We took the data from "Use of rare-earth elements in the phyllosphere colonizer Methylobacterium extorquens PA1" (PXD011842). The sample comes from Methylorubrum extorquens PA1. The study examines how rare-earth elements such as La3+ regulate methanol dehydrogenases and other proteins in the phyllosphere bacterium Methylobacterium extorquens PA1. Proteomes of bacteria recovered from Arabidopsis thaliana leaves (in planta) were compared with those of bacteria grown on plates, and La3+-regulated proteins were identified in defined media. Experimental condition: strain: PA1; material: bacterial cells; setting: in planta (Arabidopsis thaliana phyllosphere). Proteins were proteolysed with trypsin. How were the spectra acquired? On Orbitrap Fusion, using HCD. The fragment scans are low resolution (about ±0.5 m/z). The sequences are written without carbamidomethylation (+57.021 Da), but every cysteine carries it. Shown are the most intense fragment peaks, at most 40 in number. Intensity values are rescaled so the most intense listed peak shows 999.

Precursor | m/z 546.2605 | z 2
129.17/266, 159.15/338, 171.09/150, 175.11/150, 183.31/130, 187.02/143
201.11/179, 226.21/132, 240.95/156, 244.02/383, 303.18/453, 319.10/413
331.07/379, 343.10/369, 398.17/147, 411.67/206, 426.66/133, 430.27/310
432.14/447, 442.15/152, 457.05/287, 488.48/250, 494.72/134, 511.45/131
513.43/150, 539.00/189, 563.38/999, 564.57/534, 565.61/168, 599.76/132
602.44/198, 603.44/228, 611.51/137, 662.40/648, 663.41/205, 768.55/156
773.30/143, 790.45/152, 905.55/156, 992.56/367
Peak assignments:
y1 +R 175.11
y3 +AG 303.18
y4 +E 432.14
y5 +M 563.38
y6 +V 662.40
y7 +Q 790.45
y8 +D 905.55
y9 +S 992.56
b4 430.27
a2 159.15
y6 isotope 663.41
Best hit: VSDQVMEAGR - 0.99
Theoretical neutral mass: 1090.5077 Da
Error: -1.2 ppm
Matched intensity: 41%
Backbone bonds with an ion: 8 of 9
Precursor neutral mass: 1090.506 Da
Order not fixed by the main ion series: A8-G9